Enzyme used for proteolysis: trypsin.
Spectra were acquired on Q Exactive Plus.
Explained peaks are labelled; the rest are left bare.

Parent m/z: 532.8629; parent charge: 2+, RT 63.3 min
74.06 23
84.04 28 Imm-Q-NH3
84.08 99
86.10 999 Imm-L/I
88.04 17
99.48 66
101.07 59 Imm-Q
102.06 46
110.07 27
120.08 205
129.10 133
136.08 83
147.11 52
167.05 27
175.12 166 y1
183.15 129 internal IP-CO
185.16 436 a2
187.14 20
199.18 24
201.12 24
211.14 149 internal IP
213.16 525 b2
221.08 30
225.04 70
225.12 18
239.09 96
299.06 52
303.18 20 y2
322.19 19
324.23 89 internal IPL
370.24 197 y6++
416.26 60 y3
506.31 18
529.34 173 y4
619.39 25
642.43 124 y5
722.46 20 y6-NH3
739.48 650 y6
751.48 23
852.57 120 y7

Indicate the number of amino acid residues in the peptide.
9 residues.

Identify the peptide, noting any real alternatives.
LVIPLIIQR (99%)

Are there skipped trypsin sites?
It has none.

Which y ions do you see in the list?
y1, y2, y3, y4, y5, y6 and y7.

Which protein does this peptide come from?
Trs120/TRAPPC9 N-terminal domain-containing protein (PTTT1_LOCUS53734, A0A8J9SHP7), residues 980 to 988.

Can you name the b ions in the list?
b2.